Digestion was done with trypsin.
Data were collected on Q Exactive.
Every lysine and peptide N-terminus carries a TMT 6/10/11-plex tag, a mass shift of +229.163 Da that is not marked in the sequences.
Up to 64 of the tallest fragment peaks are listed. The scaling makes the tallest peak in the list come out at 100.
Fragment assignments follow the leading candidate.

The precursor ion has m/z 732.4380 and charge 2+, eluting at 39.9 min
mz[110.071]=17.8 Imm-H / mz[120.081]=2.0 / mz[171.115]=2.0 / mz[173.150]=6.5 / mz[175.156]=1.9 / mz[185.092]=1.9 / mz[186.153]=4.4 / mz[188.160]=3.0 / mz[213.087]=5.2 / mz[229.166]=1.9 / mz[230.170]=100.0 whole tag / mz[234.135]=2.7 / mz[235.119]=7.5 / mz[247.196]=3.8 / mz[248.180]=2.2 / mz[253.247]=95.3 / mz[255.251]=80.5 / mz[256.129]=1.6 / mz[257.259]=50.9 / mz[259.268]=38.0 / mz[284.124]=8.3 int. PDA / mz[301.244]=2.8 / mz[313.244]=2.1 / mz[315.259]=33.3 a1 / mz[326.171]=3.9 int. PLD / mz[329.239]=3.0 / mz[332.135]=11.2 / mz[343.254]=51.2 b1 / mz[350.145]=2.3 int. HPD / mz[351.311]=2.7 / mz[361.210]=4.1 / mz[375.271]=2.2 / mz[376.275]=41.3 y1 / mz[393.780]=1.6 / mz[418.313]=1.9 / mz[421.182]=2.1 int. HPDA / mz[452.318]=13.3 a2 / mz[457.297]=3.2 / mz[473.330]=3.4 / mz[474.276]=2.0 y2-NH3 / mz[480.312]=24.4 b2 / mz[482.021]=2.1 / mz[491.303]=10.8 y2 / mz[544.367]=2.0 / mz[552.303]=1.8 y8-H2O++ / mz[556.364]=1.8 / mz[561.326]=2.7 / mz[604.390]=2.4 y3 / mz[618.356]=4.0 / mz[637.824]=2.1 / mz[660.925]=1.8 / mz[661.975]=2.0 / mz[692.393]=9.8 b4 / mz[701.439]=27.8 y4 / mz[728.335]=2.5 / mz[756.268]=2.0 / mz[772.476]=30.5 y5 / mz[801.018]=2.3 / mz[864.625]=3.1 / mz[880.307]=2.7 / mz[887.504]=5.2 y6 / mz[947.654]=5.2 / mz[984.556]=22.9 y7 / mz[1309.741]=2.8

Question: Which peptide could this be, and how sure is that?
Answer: {"IHPDAPLDK": 0.99}

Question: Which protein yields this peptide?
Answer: Alcohol dehydrogenase class-3 (P80572, Pisum sativum), residues 162 to 170; it is shared, with other genes numbering 4.